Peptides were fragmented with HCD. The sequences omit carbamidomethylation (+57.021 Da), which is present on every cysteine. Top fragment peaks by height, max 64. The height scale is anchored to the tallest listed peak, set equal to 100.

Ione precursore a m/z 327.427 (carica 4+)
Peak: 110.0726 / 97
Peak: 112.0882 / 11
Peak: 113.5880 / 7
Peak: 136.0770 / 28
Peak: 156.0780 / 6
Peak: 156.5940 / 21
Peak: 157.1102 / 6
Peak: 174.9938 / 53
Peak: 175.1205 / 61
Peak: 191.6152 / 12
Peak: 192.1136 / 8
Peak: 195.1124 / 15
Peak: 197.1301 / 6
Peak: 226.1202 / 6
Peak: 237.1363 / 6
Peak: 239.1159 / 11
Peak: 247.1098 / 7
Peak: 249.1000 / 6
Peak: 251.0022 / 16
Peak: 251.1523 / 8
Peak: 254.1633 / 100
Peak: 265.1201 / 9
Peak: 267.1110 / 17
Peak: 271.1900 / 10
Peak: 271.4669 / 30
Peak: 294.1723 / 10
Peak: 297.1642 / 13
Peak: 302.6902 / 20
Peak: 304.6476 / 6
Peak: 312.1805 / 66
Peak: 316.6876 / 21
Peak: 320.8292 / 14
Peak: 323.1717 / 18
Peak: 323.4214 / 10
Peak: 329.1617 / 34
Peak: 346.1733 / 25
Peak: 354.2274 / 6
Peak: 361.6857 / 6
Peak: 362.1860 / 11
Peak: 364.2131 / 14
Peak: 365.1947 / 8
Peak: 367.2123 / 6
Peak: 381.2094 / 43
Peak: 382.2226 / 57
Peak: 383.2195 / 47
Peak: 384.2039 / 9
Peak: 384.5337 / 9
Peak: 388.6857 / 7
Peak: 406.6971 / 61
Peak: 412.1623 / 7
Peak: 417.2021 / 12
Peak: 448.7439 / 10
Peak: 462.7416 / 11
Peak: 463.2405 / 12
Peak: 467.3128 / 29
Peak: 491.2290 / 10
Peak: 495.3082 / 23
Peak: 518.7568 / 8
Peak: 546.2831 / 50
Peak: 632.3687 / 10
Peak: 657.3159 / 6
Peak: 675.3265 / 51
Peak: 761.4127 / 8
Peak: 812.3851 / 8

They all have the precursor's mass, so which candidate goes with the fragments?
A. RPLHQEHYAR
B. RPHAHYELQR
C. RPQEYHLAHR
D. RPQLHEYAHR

D: RPQLHEYAHR.

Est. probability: 0.99
Annotated peaks:
  110.0726 Imm-H
  112.0882 Imm-R-NH3
  136.0770 Imm-Y
  156.5940 y2^2
  157.1102 y1-H2O
  175.1205 y1
  191.6152 b3^2
  192.1136 y3^2
  226.1202 internal-PQ
  237.1363 b2-NH3
  239.1159 internal-HE-CO
  249.1000 internal-HE-H2O
  251.1523 internal-LH
  254.1633 b2
  267.1110 internal-HE
  271.4669 y6^3
  294.1723 y2-H2O
  312.1805 y2
  316.6876 b5^2
  323.1717 parent-NH3^4
  323.4214 parent-NH3^4 13C
  329.1617 y5-H2O^2
  354.2274 a3
  364.2131 b3-H2O
  365.1947 b3-NH3
  381.2094 b6^2
  382.2226 b3
  383.2195 y3
  384.2039 y9^3
  406.6971 y6^2
  462.7416 b7^2
  463.2405 y7^2
  467.3128 a4
  495.3082 b4
  518.7568 y8-NH3^2
  546.2831 y4
  632.3687 b5
  657.3159 y5-H2O
  675.3265 y5
  761.4127 b6
  812.3851 y6